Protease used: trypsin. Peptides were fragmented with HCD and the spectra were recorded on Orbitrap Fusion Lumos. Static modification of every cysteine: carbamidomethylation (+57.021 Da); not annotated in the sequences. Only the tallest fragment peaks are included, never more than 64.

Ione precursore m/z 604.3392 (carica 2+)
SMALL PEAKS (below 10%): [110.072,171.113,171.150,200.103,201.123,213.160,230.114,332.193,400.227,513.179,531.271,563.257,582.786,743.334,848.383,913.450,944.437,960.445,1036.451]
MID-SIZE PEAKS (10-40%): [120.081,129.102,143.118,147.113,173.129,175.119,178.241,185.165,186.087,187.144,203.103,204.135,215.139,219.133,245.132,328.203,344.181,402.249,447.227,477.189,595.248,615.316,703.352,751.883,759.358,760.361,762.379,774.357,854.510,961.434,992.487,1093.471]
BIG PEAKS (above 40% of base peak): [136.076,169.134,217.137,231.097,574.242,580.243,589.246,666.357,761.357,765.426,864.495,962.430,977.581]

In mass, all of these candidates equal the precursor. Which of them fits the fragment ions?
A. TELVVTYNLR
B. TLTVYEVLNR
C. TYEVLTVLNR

A, sequence TELVVTYNLR. A count of matched b and y ions gives 8 for A, 3 for B and 2 for C.

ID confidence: 99%
Explained peaks: Imm-Y = 136.076, y1 = 175.119, a2 = 203.103, b2 = 231.097, b3 = 344.181, y3 = 402.249, y5 = 666.357, y6 = 765.426, y7 = 864.495, y8 = 977.581